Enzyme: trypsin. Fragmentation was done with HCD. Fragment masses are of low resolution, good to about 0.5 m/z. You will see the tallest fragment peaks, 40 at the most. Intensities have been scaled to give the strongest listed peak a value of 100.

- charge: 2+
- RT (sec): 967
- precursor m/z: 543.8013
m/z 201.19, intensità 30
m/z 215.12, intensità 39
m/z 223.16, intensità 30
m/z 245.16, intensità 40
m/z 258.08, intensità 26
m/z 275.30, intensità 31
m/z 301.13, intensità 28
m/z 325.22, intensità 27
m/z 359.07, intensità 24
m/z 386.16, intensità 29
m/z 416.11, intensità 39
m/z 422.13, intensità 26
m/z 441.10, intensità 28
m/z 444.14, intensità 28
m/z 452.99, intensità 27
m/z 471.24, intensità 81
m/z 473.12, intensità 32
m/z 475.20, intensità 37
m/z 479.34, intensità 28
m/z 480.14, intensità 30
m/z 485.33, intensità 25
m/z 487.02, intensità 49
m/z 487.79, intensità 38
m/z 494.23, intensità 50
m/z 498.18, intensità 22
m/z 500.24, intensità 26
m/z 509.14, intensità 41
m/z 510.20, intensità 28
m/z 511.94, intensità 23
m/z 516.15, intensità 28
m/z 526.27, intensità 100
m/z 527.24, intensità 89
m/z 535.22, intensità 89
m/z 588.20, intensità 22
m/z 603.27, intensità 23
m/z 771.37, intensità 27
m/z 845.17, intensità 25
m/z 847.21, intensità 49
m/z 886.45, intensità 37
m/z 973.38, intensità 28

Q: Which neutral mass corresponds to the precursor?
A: 1085.588 Da, i.e. (m/z − 1.00728) × 2.

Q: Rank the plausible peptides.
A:
#1 LSDYHPVKK - 99%

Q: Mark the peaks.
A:
- y4, 471.24
- y7, 886.45
- y2, 275.30
- b2, 201.19
- y6++, 386.16
- y8, 973.38
- b4, 479.34
- y6, 771.37
- y2-NH3, 258.08

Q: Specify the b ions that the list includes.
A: b2 and b4.

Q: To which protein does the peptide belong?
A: ESX secretion system protein YukD (yukD, P71071), residues 21 to 29.

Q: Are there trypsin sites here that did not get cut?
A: 1; cleavage was missed after K8.

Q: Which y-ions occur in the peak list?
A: y2, y4, y6, y7 and y8.